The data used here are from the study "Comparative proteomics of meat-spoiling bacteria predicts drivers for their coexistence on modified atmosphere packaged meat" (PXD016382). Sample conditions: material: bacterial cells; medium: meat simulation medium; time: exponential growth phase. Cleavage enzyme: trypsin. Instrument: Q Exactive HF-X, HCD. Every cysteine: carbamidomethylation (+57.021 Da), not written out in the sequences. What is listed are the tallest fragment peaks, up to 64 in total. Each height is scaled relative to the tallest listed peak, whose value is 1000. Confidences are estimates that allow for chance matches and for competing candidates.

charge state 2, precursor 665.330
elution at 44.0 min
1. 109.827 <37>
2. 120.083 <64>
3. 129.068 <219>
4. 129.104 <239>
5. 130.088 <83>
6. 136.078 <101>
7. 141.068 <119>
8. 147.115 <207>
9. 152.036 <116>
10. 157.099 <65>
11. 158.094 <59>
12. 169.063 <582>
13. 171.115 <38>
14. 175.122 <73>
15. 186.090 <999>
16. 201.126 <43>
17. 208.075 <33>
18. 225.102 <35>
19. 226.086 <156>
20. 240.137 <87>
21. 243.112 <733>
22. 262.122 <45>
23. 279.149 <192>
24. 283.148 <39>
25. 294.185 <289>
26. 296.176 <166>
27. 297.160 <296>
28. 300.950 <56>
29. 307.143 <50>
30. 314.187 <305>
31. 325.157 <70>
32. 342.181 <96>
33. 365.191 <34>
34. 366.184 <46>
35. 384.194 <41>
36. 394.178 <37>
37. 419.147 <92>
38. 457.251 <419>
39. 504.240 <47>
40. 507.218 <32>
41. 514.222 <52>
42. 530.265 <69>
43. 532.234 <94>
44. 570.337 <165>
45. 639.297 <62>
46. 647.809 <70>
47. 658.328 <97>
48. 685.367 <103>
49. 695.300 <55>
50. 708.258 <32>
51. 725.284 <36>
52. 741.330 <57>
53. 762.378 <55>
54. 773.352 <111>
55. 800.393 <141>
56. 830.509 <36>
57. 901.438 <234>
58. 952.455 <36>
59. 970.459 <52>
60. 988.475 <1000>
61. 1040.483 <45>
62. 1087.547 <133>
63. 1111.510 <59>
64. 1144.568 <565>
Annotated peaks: 147.115 = y1; 294.185 = y2; 457.251 = y3; 570.337 = y4; 685.367 = y5; 800.393 = y6; 901.438 = y7; 988.475 = y8; 1087.547 = y9; 1144.568 = y10; 186.090 = b2; 243.112 = b3; 342.181 = b4; 530.265 = b6; 129.104 = y1-H2O; 130.088 = y1-NH3; 970.459 = y8-H2O; 169.063 = b2-NH3; 225.102 = b3-H2O; 226.086 = b3-NH3; 325.157 = b4-NH3; 158.094 = a2; 314.187 = a4; 157.099 = int GV; 419.147 = int STDD; 507.218 = int DDIY; 120.083 = immonium F; 136.078 = immonium Y
Call: GQGVSTDDIYFK
Match confidence: 0.99
Alternatives: nothing close
Formula: C59H88N14O21; Theoretical neutral mass: 1328.6248 Da; Intensity explained: 72%; Protein: Glycine--tRNA ligase beta subunit (glyS, A0A1D2LCX4); Observed mass: 1328.645 Da